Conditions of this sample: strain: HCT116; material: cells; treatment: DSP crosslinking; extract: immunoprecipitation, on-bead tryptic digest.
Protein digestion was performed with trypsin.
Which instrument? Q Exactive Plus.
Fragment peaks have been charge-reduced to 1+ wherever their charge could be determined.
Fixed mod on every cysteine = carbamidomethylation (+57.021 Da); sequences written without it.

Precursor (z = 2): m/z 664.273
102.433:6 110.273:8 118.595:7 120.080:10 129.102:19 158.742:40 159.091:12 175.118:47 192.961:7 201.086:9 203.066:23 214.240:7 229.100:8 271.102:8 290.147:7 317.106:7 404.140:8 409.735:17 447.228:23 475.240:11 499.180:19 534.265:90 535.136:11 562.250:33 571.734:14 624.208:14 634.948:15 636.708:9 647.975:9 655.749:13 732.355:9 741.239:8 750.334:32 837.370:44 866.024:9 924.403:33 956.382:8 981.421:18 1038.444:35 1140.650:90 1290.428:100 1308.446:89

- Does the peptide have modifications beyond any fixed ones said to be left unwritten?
  No, nothing to report.

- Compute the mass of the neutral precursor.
  First m/z − 1.00728, then × 2: 1326.531 Da.

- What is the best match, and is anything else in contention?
  SDSGGSSSEPFDR
Estimated probability: 99%

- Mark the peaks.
  imm F = 120.08; y_1 = 175.12; b_2 = 203.07; y_2 = 290.15; int DSGG = 317.11; b_5 = 404.14; y_4 = 534.27; y_6 = 750.33; y_7 = 837.37; y_8 = 924.40; y_9 = 981.42; y_10 = 1038.44

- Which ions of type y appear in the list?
  y1, y2, y4, y6, y7, y8, y9 and y10.

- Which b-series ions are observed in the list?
  b2 and b5.

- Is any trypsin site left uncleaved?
  None were missed.

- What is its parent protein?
  Protein PRRC2A (PRRC2A, P48634), residues 759 to 771.